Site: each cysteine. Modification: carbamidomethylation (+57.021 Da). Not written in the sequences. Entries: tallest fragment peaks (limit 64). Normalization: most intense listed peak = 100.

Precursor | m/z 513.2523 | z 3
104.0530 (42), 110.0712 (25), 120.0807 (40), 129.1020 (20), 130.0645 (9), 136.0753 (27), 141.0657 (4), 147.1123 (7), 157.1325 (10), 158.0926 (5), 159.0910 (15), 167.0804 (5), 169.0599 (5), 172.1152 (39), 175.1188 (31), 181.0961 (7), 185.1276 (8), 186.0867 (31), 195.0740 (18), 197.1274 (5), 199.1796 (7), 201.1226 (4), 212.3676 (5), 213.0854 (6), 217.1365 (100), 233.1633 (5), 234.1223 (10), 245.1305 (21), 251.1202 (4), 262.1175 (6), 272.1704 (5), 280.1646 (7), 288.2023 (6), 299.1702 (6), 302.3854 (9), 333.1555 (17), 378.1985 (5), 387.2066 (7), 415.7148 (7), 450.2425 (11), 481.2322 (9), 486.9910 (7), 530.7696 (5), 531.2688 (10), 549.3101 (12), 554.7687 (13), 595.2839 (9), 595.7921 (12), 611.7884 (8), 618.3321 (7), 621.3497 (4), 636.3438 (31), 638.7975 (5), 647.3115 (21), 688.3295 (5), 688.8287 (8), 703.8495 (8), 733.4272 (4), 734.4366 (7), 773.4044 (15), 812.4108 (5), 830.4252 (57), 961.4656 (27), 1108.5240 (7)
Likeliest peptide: MLANFMGHSVFQR [confident]
Modified residues: none
Molecular formula: C68H104N20O17S2
Calculated monoisotopic mass: 1536.7330 Da
Bond coverage: 11 of 12
Residues whose order the peaks leave open: F11-Q12
Fragment matches: 104.0530 -> M immonium, 110.0712 -> H immonium, 120.0807 -> F immonium, 157.1325 -> internal-LA-CO, 158.0926 -> y1-NH3, 175.1188 -> y1, 185.1276 -> internal-LA, 186.0867 -> internal-AN, 217.1365 -> a2, 234.1223 -> internal-NF-CO, 245.1305 -> b2, 262.1175 -> internal-NF, 299.1702 -> internal-LAN, 333.1555 -> internal-ANF, 378.1985 -> y6-H2O++, 387.2066 -> y6++, 415.7148 -> y7++, 450.2425 -> y3, 481.2322 -> y8++, 549.3101 -> y4, 554.7687 -> y9++, 611.7884 -> y10++, 618.3321 -> y5-H2O, 636.3438 -> y5, 638.7975 -> y11-NH3++, 647.3115 -> y11++, 703.8495 -> y12++, 773.4044 -> y6, 812.4108 -> y7-H2O, 830.4252 -> y7, 961.4656 -> y8, 1108.5240 -> y9

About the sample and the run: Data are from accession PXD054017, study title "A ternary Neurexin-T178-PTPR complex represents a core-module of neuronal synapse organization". Organisms in this study: Mus musculus and Rattus norvegicus. Sample details: material: brain membrane fraction; treatment: none (input membranes); method: Q Exactive HF-X, HCD top25. Proteins were cut into peptides with trypsin. The spectra were recorded with HCD fragmentation.